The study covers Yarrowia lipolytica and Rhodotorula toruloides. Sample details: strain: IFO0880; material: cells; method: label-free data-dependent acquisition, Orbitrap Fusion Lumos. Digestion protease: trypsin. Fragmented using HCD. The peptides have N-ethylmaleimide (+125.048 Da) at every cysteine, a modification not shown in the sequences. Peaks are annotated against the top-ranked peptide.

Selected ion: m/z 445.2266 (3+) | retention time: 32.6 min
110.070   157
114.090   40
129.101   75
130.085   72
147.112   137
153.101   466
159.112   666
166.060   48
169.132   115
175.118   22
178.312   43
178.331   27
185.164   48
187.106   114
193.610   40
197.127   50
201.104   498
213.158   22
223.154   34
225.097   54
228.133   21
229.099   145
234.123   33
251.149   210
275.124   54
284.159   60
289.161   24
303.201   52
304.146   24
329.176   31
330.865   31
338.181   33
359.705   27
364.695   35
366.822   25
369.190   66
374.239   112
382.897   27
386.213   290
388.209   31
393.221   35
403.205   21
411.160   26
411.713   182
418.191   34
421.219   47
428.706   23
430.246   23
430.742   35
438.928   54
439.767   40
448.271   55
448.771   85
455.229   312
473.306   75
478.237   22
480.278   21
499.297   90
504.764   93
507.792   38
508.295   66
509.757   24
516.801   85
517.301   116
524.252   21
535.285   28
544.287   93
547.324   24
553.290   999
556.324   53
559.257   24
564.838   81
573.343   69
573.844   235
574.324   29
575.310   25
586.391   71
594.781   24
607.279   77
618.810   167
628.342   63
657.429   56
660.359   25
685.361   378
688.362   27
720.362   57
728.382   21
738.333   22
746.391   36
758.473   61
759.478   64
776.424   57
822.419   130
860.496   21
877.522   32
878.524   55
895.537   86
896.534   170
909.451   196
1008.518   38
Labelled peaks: {"175.118": "y1 +R", "289.161": "y3 +GG", "386.213": "y4 +P", "193.610": "y4(2+)", "499.297": "y5 +I", "628.342": "y6 +E", "685.361": "y7 +G", "822.419": "y8 +H", "411.713": "y8(2+)", "909.451": "y9 +S", "455.229": "y9(2+)", "1008.518": "y10 +V", "504.764": "y10(2+)", "553.290": "y11(2+) +P", "618.810": "y12(2+) +M", "229.099": "b2 +PM", "418.191": "b8(2+)", "369.190": "y4-NH3", "544.287": "y11-H2O(2+)", "201.104": "a2", "159.112": "int(VS-CO)", "169.132": "int(PV-CO)", "187.106": "int(VS)", "197.127": "int(PV)", "225.097": "int(SH)", "284.159": "int(PVS)", "411.160": "int(SHGE)", "421.219": "int(PVSH)", "478.237": "int(PVSHG)", "607.279": "int(PVSHGE)", "110.070": "immonium H"}
Sequence: PMPVSHGEIPGGR [99%]
Mods: none | Explained intensity: 57% | Bond coverage: 11 of 12 | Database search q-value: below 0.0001